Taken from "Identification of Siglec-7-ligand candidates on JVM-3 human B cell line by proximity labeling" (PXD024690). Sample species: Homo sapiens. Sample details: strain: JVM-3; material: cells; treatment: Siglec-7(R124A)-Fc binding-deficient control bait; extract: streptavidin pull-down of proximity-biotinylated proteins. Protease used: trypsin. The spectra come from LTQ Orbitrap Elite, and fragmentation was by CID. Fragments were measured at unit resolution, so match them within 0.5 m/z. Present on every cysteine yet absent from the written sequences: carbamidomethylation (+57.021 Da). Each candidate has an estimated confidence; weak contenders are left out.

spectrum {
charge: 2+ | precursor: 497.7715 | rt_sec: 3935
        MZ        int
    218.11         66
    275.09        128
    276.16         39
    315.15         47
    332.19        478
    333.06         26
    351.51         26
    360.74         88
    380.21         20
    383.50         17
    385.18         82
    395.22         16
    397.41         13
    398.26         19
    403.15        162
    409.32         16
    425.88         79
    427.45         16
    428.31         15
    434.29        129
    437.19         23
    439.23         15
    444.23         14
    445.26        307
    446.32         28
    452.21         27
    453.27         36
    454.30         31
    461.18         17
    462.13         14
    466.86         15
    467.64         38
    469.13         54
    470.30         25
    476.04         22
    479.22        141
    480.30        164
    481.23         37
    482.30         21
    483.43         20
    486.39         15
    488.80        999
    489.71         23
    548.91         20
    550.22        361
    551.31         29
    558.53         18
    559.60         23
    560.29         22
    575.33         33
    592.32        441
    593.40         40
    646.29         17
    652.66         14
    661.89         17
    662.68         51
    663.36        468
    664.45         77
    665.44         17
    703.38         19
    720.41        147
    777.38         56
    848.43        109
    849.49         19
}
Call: (fo)-VFQFLNAK
Confidence in the match: 90%
Modifications: formylation on the N-terminus; Elemental formula: C48H71N11O12; Calculated monoisotopic mass: 993.5284 Da; Precursor error: +0.1 ppm; Matched intensity: 77%; Bonds covered: 7 of 7; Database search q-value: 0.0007; Order not fixed by the main ion series: none
What each peak is: 488.80 -> prec-H2O++; 332.19 -> y3+; 663.36 -> b5+; 592.32 -> y5+; 550.22 -> b4+; 445.26 -> y4+; 403.15 -> b3+; 720.41 -> y6+; 434.29 -> y7++; 275.09 -> b2+; 848.43 -> b7+; 360.74 -> y6++; 385.18 -> b3-H2O+; 664.45 -> b5+ isotope; 218.11 -> y2+; 777.38 -> b6+; 315.15 -> y3-NH3+; 593.40 -> y5+ isotope; 575.33 -> y5-NH3+; 551.31 -> b4+ isotope; 446.32 -> y4+ isotope; 849.49 -> b7+ isotope